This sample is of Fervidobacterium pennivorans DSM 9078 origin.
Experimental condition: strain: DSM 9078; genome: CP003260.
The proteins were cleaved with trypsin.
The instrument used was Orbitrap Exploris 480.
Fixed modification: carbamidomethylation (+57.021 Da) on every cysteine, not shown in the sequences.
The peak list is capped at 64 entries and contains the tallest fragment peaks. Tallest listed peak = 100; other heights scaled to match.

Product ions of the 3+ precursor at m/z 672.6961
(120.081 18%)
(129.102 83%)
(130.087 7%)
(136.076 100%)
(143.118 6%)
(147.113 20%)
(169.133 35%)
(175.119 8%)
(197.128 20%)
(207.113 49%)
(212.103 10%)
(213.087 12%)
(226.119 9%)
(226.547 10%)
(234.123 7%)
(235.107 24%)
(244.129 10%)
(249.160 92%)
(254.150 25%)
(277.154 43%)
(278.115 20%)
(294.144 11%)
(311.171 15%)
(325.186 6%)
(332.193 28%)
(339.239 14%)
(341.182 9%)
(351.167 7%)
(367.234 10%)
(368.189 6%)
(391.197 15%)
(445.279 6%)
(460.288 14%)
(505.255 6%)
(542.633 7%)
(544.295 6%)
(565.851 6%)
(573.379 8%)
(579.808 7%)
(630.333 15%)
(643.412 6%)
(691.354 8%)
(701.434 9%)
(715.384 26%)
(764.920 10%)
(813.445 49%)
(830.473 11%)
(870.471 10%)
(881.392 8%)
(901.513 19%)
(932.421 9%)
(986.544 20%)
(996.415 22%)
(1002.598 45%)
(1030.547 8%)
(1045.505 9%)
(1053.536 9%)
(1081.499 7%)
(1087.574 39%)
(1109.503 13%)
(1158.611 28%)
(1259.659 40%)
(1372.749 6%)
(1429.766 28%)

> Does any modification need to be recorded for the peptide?
No.

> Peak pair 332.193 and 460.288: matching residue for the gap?
Gap of 128.095 observed, consistent with residue mass 128.095 for lysine (K).

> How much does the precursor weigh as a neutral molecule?
2015.066 Da, which is the difference m/z − 1.00728 multiplied by 3.

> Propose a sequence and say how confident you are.
IYNPVGLTAGEAEQLKGQK (confident, 99%)

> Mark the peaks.
  147.113 y1
  332.193 y3
  460.288 y4
  701.434 y6
  830.473 y7
  901.513 y8
  1030.547 y9
  1087.574 y10
  544.295 y10++
  1158.611 y11
  579.808 y11++
  1259.659 y12
  630.333 y12++
  1372.749 y13
  1429.766 y14
  715.384 y14++
  764.920 y15++
  813.445 y16++
  542.633 y16+++
  870.471 y17++
  277.154 b2
  391.197 b3
  129.102 y1-H2O
  130.087 y1-NH3
  249.160 a2
  169.133 PV-CO internal
  197.128 PV internal
  212.103 NP internal
  254.150 PVG internal
  278.115 YN internal
  311.171 NPV internal
  367.234 PVGL internal
  136.076 immonium Y